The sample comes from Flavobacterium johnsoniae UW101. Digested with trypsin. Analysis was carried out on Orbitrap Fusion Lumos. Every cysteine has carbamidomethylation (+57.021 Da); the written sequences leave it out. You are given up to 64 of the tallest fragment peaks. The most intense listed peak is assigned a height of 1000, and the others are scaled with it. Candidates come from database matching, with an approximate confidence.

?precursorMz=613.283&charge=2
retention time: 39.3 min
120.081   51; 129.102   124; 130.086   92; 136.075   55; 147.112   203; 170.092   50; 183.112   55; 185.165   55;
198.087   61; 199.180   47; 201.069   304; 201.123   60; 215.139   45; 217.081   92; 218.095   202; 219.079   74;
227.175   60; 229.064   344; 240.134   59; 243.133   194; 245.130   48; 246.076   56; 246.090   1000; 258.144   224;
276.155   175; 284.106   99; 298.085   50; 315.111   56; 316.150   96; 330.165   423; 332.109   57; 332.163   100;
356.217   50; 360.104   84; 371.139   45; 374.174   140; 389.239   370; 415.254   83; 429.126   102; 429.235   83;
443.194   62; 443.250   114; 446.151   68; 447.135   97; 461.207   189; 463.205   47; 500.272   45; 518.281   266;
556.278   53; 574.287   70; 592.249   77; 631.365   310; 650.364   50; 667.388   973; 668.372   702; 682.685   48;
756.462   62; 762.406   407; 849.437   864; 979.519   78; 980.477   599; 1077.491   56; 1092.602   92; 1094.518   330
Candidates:
1. MNMSMLEIEK | 99%
Chemical formula: C50H88N12O17S3
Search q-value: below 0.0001
Source protein: Electron transport protein SCO1/SenC (Fjoh_1663, A5FJC0)
Residues: 98-107
Taxon: Flavobacterium johnsoniae
Residues the ladder does not order: none
Fragment assignments: y1 (147.112); y2 (276.155); y3 (389.239); y4 (518.281); y5 (631.365); y6 (762.406); y7 (849.437); y8 (980.477); y9 (1094.518); b2 (246.090); y1-H2O (129.102); y1-NH3 (130.086); y2-H2O (258.144); y4-H2O (500.272); y9-NH3 (1077.491); b2-NH3 (229.064); b3-NH3 (360.104); b4-H2O (446.151); b4-NH3 (447.135); a2 (218.095); internal-MS-H2O (201.069); internal-LE-CO (215.139); internal-MS (219.079); internal-LE (243.133); internal-ML (245.130); internal-SML (332.163); internal-LEI (356.217); internal-MLE (374.174); internal-SMLE (461.207); internal-MSML (463.205)